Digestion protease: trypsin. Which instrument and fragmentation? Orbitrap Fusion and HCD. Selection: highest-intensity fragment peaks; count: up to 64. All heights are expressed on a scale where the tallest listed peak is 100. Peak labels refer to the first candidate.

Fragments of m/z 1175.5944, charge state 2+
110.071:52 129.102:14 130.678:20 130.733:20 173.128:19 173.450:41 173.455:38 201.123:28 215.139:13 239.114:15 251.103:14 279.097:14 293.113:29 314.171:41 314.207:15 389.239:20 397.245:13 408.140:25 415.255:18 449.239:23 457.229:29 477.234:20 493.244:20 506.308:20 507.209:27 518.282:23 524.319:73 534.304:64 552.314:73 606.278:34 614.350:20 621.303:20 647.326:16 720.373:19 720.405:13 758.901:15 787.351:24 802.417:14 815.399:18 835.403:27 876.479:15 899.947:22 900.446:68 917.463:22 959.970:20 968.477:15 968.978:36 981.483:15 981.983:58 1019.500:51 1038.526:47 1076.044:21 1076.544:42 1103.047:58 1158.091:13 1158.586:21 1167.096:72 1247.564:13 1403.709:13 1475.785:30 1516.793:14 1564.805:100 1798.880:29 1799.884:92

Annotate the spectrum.
110.071 Imm-H; 129.102 y1-H2O; 173.128 a2; 201.123 b2; 314.207 b3; 389.239 y3; 397.245 b4-H2O; 415.255 b4; 518.282 y4; 524.319 a5; 534.304 b5-H2O; 552.314 b5; 647.326 y5; 720.405 b7; 835.403 y7; 899.947 y16²⁺; 968.477 y17²⁺; 981.483 b18²⁺; 1076.544 y9; 1798.880 y16

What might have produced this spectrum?
SIITHPASTTHQQLSTEELEK
Est. probability: 99%
Not ruled out: nothing close

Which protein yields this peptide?
O-succinylhomoserine sulfhydrylase (SMUL_1910, A0AA86DZT0, Sulfurospirillum multivorans), residues 371 to 391.

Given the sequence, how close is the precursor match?
Compared with the calculated m/z (1175.5979), the error amounts to -3.0 ppm.

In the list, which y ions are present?
y3, y4, y5, y7, y9, y16 and y17.

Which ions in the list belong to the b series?
b2, b3, b4, b5, b7 and b18.